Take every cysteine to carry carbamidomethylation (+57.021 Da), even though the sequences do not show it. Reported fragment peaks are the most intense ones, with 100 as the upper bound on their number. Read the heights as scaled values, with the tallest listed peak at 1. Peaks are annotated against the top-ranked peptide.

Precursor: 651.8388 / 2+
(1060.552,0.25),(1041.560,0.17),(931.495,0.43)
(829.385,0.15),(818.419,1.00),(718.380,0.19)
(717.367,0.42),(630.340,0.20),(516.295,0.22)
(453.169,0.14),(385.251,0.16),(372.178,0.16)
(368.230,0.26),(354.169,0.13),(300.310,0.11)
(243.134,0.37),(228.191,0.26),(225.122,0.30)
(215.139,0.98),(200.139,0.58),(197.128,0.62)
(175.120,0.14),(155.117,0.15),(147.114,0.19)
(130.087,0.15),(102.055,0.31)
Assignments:
175.120,y_1 +R
385.251,y_3 +PI
516.295,y_4 +M
630.340,y_5 +N
717.367,y_6 +S
818.419,y_7 +T
931.495,y_8 +I
1060.552,y_9 +E
243.134,b_2 +EL
372.178,b_3 +E
368.230,y_3-17
225.122,b_2-18
354.169,b_3-18
102.055,a_1
215.139,a_2
Proposed peptide: ELEITSNMPIR
Reliability: secure
Mods: none
Monoisotopic mass: 1301.6649 Da
Precursor error: -1.4 ppm
Cleavages seen: 8 of 10

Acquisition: Organisms in this study: Streptococcus pneumoniae TIGR4 and Streptococcus pneumoniae D39. Recorded for this sample: strain: D39; genotype: wild type; material: cell lysate; extract: size-exclusion fractions 4-5, >10 kDa, SDS-PAGE band. For digestion, trypsin was used. Mass spectrometer: Q Exactive HF.